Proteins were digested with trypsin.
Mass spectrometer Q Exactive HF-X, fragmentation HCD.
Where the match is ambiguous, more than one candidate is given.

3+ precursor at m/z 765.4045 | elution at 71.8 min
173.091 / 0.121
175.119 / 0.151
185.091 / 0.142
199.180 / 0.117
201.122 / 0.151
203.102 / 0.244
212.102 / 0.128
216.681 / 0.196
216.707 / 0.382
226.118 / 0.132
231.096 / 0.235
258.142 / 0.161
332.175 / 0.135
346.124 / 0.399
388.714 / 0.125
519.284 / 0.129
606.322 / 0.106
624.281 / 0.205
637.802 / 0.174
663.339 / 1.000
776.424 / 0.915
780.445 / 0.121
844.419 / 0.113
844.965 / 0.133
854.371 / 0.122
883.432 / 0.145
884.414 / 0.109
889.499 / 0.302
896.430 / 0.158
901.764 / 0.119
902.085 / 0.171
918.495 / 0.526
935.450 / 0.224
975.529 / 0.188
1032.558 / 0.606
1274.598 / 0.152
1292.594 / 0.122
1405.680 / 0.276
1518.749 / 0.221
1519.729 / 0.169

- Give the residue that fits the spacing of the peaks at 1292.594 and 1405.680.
  For a gap of 113.086, the match is leucine or isoleucine (L/I), with residue mass 113.084.

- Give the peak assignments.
  175.12: y1 +R, 519.28: y4 +SKE, 606.32: y5 +S, 663.34: y6 +G, 332.18: y6²⁺, 776.42: y7 +I, 388.71: y7²⁺, 889.50: y8 +I, 780.45: y14²⁺, 844.97: y15²⁺ +E, 918.50: y16²⁺ +F, 1032.56: y18²⁺ +DL, 231.10: b2 +TE, 346.12: b3 +D, 1292.59: b11, 1405.68: b12 +L, 1274.60: b11-H2O, 637.80: b11-H2O²⁺, 203.10: a2, 201.12: int. LS, 258.14: int. KE

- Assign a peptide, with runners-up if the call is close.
  TEDLFENRLSSLIIGSSKER 99%

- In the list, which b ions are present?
  b2, b3, b11 and b12.

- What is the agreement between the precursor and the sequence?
  Since the calculated m/z is 765.4044, the error works out to +0.1 ppm.

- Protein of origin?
  La-related protein 4B (Larp4b, Q6A0A2), residues 548 to 567.

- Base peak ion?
  You are looking at y6 at m/z 663.339, which corresponds to the last 6 residues (GSSKER), charge 1+.